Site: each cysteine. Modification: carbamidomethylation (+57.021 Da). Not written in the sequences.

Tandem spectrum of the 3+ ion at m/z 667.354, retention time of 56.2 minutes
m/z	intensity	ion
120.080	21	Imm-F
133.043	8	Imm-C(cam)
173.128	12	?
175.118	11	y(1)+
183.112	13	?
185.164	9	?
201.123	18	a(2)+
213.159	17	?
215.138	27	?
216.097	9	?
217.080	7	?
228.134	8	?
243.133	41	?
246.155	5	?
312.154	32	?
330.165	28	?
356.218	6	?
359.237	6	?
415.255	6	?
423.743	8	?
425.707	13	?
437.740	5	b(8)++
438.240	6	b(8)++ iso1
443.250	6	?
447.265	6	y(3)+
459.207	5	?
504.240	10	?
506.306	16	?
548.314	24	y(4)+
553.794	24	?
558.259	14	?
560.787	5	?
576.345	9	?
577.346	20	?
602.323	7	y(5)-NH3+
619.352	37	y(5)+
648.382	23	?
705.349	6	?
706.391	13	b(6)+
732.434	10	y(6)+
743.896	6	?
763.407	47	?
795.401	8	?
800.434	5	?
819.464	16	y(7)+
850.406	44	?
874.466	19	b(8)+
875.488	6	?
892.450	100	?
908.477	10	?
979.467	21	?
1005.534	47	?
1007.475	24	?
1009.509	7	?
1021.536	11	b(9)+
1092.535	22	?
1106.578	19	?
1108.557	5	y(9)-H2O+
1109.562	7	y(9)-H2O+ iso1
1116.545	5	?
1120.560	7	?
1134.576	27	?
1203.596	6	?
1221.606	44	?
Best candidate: VELLHNPAFCSLATTK(+43.01)R
Posterior probability: 0.90
Mods: carbamylation on K16 | Formula: C87H142N26O26S | Matched intensity: 21% | Backbone bonds with an ion: 9 of 16 | Species: Homo sapiens | Precursor neutral mass: 1999.040 Da | Residues the ladder does not order: V1-N6, P7-A8, T15-K16

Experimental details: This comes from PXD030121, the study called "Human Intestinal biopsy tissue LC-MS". The sample originates from Homo sapiens. The sample: material: colon biopsy tissue; clinical group: severe ulcerative colitis; treatment: none (no infliximab history). Protein cleavage by trypsin. Fragmentation was carried out by HCD, with Orbitrap Exploris 480 as the instrument.